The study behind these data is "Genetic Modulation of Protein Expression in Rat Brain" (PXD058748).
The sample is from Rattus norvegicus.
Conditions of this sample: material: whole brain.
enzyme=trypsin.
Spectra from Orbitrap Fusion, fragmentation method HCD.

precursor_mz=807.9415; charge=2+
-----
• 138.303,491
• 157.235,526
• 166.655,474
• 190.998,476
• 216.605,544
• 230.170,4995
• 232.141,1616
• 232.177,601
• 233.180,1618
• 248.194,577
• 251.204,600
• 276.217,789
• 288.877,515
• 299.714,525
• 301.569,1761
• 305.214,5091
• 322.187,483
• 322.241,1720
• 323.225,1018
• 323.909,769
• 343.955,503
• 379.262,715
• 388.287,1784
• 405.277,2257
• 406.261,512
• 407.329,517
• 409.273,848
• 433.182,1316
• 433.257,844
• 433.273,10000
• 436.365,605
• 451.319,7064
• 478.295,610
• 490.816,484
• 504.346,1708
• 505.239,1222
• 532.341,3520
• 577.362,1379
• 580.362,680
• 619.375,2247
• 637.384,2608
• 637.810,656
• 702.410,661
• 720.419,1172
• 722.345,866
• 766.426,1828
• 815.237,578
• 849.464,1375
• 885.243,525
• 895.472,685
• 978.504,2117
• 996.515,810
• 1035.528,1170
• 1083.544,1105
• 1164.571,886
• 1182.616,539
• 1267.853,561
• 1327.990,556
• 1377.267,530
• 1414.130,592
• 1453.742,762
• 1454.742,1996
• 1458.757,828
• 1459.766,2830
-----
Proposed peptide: (tmtpro)-QVSTEEGEK(tmtpro)
Confidence in the match: very strong
Close rivals: n/a
Calculated monoisotopic mass: 1613.8758 Da | Mass error: -4.5 ppm | Share of listed intensity explained: 53% | Cleavages seen: 8 of 8 | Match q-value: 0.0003 | Source protein: Ras-related and estrogen-regulated growth inhibitor (Rerg, A6IMK1) | Protein positions: 127-135 | Order taken from the database: none
Fragment matches:
451.319  y1+
580.362  y2+
637.384  y3+
766.426  y4+
895.472  y5+
996.515  y6+
1083.544  y7+
1182.616  y8+
433.273  b1+
532.341  b2+
619.375  b3+
720.419  b4+
849.464  b5+
978.504  b6+
1035.528  b7+
1164.571  b8+
702.410  b4-H2O+
405.277  a1+
504.346  a2+
305.214  whole tag